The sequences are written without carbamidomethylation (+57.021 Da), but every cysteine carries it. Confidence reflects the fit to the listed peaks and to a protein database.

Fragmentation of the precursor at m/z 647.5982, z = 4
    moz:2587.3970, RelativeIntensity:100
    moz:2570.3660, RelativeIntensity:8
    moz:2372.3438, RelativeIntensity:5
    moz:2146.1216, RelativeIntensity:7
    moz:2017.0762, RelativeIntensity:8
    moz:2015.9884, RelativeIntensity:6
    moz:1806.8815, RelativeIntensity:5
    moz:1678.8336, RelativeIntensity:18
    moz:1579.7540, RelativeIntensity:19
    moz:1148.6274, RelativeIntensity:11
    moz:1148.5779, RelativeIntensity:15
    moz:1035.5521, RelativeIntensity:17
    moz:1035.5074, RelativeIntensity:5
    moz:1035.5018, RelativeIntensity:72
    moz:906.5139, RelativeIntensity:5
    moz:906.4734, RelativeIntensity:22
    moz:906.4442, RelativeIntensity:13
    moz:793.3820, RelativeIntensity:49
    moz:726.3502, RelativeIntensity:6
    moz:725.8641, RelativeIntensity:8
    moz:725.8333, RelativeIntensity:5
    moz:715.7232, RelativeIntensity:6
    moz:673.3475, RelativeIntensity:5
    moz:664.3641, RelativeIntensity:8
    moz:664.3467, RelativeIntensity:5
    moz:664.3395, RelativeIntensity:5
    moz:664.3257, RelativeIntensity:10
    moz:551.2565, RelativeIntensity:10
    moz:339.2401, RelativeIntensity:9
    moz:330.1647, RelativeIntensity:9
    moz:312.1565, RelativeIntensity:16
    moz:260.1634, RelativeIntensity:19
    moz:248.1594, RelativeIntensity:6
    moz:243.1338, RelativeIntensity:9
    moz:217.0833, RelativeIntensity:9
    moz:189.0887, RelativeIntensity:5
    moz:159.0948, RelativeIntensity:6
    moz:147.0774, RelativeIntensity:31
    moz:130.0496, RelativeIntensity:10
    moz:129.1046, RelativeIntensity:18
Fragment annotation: {"y(2)": 248.1594, "y(5)": 664.3257, "y(6)": 793.3820, "y(12)(2+)": 725.8641, "y(13)": 1579.7540, "y(14)": 1678.8336, "y(15)": 1806.8815, "y(17)": 2017.0762, "y(18)(3+)": 715.7232, "b(2)": 217.0833, "b(3)": 330.1647, "y(1)-18": 129.1046, "b(3)-18": 312.1565, "a(2)": 189.0887, "prec": 2587.3970, "internal IKP": 339.2401, "imm. W": 159.0948}
Ranking:
1. DTLIKPIKVEAEGFPREETWTK - 99%
Matched intensity: 50%; Backbone bonds with an ion: 11 of 21; Neutral mass: 2586.364 Da; Residues the ladder does not order: D1-T2, P6-I7, A11-R16, E18-W20, T21-K22

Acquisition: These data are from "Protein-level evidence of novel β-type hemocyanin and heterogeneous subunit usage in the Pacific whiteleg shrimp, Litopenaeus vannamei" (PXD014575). Sampled organism(s): Penaeus vannamei. The study asks whether hemocyanin isoforms predicted from the genome of the Pacific whiteleg shrimp, including a β-type subunit, are present as proteins, and how they are arranged in hexamer and dodecamer oligomers. Hemocyanin oligomer fractions from shrimp hemolymph were separated by size-exclusion HPLC, and each fraction was analysed by LC-MS/MS to identify its subunit isoforms. enzyme=trypsin. Instrument for these spectra: TripleTOF 5600.